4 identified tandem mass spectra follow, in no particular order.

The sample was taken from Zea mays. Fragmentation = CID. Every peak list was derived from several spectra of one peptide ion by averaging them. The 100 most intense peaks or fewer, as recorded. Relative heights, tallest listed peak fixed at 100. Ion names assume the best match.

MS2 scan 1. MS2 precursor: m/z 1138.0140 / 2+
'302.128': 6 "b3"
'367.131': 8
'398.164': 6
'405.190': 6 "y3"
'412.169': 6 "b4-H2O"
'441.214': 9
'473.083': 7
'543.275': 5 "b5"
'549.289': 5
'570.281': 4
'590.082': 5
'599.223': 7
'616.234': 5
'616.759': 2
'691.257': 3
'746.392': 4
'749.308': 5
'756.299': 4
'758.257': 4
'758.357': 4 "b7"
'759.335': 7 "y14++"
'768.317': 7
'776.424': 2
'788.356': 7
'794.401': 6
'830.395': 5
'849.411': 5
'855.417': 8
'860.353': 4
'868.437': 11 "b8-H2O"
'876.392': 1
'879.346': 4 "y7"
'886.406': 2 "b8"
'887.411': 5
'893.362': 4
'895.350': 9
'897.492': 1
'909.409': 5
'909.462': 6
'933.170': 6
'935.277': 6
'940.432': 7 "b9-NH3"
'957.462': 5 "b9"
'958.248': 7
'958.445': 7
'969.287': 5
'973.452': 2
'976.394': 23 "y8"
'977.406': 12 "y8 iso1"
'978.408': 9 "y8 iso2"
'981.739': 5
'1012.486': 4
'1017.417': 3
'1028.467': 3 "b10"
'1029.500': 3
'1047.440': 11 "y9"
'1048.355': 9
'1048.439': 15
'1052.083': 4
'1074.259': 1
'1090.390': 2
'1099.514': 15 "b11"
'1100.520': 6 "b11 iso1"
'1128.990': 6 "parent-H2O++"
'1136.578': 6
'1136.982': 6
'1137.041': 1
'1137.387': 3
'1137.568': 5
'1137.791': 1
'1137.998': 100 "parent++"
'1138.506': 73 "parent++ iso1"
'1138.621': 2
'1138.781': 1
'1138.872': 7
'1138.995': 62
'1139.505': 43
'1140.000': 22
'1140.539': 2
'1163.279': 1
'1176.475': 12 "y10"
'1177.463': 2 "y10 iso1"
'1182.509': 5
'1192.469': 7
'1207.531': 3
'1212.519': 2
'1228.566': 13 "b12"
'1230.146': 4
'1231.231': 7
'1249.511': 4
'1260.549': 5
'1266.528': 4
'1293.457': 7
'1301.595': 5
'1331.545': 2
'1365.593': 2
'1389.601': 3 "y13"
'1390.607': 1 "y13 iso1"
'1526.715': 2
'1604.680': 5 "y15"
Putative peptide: TAEQLQSQAAAEAPEESEEEK, 99%

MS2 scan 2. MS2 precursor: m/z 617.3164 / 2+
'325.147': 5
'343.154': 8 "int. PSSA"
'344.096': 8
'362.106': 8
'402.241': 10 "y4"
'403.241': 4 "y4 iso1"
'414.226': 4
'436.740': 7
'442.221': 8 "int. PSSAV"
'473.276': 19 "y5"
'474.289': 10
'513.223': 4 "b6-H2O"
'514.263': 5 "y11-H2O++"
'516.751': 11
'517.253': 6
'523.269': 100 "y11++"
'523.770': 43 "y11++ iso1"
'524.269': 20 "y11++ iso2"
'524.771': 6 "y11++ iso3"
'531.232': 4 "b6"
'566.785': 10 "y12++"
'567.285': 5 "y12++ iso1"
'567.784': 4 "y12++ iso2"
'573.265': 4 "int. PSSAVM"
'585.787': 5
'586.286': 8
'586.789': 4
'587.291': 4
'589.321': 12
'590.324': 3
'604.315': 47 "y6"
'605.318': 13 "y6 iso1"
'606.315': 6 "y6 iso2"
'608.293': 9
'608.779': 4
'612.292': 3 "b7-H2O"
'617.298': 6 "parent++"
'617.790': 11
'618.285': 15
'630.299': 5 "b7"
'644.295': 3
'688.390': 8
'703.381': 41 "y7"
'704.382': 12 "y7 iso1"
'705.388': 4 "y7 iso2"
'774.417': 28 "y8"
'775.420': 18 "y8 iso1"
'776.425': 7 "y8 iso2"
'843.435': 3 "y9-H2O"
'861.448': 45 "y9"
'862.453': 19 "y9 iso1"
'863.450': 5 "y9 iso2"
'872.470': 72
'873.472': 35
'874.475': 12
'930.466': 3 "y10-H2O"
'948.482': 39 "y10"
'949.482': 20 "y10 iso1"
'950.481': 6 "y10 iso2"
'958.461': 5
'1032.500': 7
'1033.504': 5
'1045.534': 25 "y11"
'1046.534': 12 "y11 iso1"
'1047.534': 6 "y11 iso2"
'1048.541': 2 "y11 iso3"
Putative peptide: TSPSSAVMAGGLR, 99%

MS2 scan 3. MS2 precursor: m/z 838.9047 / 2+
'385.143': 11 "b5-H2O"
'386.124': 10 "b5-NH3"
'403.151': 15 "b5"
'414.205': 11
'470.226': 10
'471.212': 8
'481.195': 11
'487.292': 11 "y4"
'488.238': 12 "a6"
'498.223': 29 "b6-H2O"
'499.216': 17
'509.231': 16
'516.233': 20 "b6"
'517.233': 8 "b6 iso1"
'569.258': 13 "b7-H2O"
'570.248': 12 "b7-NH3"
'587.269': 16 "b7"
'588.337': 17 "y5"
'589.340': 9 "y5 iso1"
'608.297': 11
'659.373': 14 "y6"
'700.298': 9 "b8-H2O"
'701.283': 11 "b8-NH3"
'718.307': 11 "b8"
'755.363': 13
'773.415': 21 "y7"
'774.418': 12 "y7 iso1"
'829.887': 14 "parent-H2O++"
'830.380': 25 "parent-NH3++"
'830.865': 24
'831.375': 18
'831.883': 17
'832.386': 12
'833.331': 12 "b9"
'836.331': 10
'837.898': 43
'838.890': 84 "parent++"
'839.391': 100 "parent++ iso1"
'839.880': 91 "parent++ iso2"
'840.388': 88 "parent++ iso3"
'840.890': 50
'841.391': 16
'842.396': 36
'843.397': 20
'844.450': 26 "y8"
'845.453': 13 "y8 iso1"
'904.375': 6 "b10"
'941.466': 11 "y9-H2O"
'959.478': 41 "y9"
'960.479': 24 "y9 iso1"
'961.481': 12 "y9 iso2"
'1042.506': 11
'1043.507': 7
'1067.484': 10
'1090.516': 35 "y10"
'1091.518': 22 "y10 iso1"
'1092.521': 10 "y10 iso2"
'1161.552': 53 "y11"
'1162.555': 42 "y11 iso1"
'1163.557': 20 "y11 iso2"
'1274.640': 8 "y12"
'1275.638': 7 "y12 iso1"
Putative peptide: SGGNSIAMDANATAQLR, 99%

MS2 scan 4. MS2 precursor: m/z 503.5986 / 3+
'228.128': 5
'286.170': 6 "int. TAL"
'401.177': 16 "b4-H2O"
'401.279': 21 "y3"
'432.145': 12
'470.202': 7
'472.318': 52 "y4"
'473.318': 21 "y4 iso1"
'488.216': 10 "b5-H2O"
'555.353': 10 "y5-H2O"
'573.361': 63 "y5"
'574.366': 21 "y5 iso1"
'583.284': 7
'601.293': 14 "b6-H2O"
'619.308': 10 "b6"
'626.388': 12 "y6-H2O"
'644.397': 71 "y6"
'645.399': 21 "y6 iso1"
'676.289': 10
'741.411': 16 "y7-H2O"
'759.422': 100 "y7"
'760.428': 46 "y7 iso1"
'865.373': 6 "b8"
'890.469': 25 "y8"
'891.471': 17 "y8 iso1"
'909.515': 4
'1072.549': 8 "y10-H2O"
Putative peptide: SLMSSLMDATALLR, 90%